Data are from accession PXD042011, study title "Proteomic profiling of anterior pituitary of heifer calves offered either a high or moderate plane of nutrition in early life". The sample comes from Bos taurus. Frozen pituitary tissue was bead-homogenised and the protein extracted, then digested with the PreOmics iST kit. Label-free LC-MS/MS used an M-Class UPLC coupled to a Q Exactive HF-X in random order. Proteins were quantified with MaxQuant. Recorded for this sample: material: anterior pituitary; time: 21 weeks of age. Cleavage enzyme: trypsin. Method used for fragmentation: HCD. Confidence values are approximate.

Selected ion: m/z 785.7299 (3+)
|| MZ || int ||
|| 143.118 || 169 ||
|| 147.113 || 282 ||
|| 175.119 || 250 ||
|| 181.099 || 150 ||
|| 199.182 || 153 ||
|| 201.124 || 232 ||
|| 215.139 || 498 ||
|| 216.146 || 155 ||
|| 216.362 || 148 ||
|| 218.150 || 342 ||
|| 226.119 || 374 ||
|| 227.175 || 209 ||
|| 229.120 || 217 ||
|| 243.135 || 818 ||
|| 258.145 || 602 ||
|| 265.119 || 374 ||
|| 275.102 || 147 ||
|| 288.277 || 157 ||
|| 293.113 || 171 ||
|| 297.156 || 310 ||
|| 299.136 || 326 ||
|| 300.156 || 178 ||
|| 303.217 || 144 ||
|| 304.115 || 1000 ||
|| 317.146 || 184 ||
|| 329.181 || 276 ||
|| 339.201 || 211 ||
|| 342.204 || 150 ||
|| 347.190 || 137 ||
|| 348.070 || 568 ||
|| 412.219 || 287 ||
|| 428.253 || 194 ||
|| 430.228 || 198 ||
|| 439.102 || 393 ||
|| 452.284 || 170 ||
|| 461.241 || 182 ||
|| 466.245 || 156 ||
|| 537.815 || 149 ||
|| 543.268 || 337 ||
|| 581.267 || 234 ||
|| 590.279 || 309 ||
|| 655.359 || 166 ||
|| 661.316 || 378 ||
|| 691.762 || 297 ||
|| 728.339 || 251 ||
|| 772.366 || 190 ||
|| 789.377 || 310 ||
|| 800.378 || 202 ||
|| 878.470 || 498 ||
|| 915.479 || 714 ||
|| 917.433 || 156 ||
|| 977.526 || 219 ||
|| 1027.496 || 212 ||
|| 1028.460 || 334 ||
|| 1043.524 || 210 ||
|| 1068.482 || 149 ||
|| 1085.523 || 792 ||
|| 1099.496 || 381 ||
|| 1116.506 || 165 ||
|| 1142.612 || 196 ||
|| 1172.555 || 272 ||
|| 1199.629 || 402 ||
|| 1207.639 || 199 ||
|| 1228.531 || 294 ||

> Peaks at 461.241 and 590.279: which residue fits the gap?
The separation is 129.038, consistent with glutamate (E) at residue mass 129.043.

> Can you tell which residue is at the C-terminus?
Lysine, K.

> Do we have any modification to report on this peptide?
None.

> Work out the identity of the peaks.
y1 +K = 147.113, y2 +A = 218.150, y3 +E = 347.190, y4 +N = 461.241, y5 +E = 590.279, y6 +A = 661.316, y7 +Q = 789.377, y8 +Q = 917.433, y10 +PA = 1085.523, y10++ = 543.268, y11 +S = 1172.555, b3 +LGS = 258.145, b5 +TA = 430.228, y2-NH3 = 201.124, y3-H2O = 329.181, b5-H2O = 412.219, a2 = 143.118, internal APQ = 297.156, internal GSTA = 317.146, internal PQI = 339.201, internal PQIL = 452.284

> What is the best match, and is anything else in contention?
LGSTAPQILNTSSPAQQAENEAK, 99%

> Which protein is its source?
NSFL1 cofactor p47 (NSFL1C, Q3SZC4), residues 260 to 282.

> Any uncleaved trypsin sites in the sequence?
It has none.

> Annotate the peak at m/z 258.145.
The ion at m/z 258.145 is b3, corresponding to the first 3 residues (LGS), charge 1+.